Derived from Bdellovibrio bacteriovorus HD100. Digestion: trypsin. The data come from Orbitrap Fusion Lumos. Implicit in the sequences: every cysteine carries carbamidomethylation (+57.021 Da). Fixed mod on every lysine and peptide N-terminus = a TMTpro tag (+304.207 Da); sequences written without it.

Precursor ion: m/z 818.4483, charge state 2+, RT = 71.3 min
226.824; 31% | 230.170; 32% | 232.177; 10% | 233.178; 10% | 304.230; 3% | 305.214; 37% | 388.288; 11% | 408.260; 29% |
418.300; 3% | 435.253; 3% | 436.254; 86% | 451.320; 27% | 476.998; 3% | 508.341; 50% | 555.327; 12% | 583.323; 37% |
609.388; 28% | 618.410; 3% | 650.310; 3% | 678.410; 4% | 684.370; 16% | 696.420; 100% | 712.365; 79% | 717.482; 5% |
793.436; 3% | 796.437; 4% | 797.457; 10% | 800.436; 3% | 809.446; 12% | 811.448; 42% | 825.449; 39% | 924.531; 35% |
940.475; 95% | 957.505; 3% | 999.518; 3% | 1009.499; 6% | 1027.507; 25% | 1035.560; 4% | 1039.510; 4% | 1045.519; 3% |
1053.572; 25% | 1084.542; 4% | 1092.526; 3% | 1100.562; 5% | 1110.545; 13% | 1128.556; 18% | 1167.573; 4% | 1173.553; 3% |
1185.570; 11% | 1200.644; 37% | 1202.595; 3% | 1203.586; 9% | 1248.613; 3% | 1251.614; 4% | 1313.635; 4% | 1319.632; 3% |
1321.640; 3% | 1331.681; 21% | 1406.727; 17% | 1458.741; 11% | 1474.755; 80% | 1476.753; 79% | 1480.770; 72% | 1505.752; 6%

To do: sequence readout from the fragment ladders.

Precursor m/z = 818.4483, charge = 2+, neutral mass = 1634.882 Da.

y ions read from the C-terminal end; the starting point is water plus a proton (19.018):
y1 451.320: +432.302 = K(+304.21)
y2 508.341: +57.021 = G
y3 609.388: +101.047 = T
y4 696.420: +87.032 = S
y5 811.448: +115.028 = D
y6 924.531: +113.083 = L/I
y7 1053.572: +129.041 = E
y8 1200.644: +147.072 = F
Between the last y ion and the whole peptide (MH+): 435.25 = M with the terminal +304.21

b-ion series, N-terminus onward, starting at 1.007 (a proton):
b1 436.254: +435.247 = M with the terminal +304.21
b2 583.323: +147.069 = F
b3 712.365: +129.042 = E
b4 825.449: +113.084 = L/I
b5 940.475: +115.026 = D
b6 1027.507: +87.032 = S
b7 1128.556: +101.049 = T
b8 1185.570: +57.014 = G
MH+ - H2O - last b ion: 432.31 = K(+304.21)

The peptide comes out as MFELDSTGK, calculated mass 1634.883 Da. The masses do not tell L from I, so that choice is not read from the ladders.

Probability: 0.95
Peaks accounted for:
305.214 → intact tag
408.260 → a1+
436.254 → b1+
451.320 → y1+
508.341 → y2+
555.327 → a2+
583.323 → b2+
609.388 → y3+
678.410 → y4-H2O+
684.370 → a3+
696.420 → y4+
712.365 → b3+
793.436 → y5-H2O+
797.457 → a4+
809.446 → p-H2O++
811.448 → y5+
825.449 → b4+
924.531 → y6+
940.475 → b5+
999.518 → a6+
1009.499 → b6-H2O+
1027.507 → b6+
1035.560 → y7-H2O+
1053.572 → y7+
1100.562 → a7+
1110.545 → b7-H2O+
1128.556 → b7+
1167.573 → b8-H2O+
1185.570 → b8+
1200.644 → y8+